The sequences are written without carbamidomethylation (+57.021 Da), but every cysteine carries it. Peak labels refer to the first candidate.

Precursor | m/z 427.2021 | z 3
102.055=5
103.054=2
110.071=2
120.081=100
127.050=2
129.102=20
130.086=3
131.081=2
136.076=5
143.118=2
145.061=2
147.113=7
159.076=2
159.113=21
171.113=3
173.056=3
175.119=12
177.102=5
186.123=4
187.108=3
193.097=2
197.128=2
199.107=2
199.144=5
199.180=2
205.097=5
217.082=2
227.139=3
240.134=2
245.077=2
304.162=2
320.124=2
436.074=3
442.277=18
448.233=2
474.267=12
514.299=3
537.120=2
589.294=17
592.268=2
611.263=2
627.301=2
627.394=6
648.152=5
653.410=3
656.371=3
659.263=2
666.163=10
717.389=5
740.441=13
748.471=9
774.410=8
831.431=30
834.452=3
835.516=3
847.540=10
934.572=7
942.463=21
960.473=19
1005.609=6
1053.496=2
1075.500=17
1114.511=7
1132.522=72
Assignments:
- 102.055: imm(E)
- 120.081: imm(F)
- 143.118: int(GL-CO)
- 145.061: int(GD-CO)
- 171.113: int(GL)
- 173.056: int(GD)
- 175.119: y1
- 177.102: a2
- 186.123: int(GK)
- 205.097: b2
- 217.082: int(DE-CO)
- 245.077: int(DE)
- 304.162: y2
- 320.124: b3
- 474.267: y4
- 589.294: y5
- 717.389: y6
- 774.410: y7
- 831.431: y8
- 942.463: y9-H2O
- 960.473: y9
- 1075.500: y10
- 1114.511: y11-H2O
- 1132.522: y11
Best candidate: FGDEGGKDGLER - 99%
Modified residues: none
Theoretical neutral mass: 1278.5840 Da
Bonds covered: 10 of 11
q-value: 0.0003
Residues the ladder does not order: G9-L10

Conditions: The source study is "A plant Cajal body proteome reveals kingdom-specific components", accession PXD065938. Sample origin: Nicotiana benthamiana. Conditions of this sample: material: leaf nuclear fractions and isolated Cajal bodies; extract: fluorescence-activated sorted nuclei and particles, crosslink reversed; method: label-free, Orbitrap Exploris 480, top20 HCD; pooled peak list. Protease for the digest: trypsin. Peaks come from MaxQuant's processed lists, in which most multiply charged fragments are given as 1+.